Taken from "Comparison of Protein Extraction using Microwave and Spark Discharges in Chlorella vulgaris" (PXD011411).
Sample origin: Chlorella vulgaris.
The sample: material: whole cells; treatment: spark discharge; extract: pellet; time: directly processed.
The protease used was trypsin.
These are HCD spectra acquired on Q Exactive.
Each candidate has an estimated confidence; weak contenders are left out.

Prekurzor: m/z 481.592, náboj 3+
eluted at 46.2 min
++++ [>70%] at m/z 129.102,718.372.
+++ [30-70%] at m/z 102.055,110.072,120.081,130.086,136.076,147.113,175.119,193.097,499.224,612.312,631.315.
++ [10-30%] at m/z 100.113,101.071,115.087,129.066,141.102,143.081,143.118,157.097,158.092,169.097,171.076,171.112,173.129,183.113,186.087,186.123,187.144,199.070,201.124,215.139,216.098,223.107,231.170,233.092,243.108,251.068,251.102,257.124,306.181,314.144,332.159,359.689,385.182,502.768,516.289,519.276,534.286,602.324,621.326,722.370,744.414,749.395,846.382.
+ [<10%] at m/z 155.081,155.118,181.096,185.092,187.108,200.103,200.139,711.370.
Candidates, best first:
#1 [+57.0215]-GAAQNIIPSSTGAAK, medium, 75%
Observed mass: 1441.754 Da
Peak assignments: y_8 at 718.372, y_1-H2O at 129.102, y_1 at 147.113, b_5 at 499.224, b_6 at 612.312, y_1-NH3 at 130.086, a_2 at 158.092, b_2 at 186.087, y_2-NH3 at 201.124, b_4 at 385.182, immonium Q at 101.071, y_7 at 621.326, y_8^2 at 359.689, AQN internal at 314.144, b_3 at 257.124, y_6 at 534.286, y_2-H2O at 200.139, GAA internal at 200.103